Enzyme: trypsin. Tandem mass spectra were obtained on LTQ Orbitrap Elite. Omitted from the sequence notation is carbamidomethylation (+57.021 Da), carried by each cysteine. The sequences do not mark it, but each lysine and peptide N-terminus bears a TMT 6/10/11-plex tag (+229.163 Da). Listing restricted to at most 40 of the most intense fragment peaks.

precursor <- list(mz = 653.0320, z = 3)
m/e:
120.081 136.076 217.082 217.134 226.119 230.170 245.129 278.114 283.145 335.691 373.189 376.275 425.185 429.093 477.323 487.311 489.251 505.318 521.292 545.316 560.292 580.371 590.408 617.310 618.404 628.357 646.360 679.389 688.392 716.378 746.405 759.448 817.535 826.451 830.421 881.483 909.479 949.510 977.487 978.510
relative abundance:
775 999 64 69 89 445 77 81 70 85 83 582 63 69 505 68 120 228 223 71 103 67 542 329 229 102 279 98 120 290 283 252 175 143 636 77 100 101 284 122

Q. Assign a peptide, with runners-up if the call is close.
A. {"NTDGVNFYNILTK": "99%"}

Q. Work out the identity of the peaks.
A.
120.081	F immonium
136.076	Y immonium
217.082	int(TD)
230.170	whole tag
278.114	int(YN)
376.275	y(1)
425.185	int(NFY)
477.323	y(2)
560.292	b(3)
590.408	y(3)
617.310	b(4)
716.378	b(5)
817.535	y(5)
830.421	b(6)
977.487	b(7)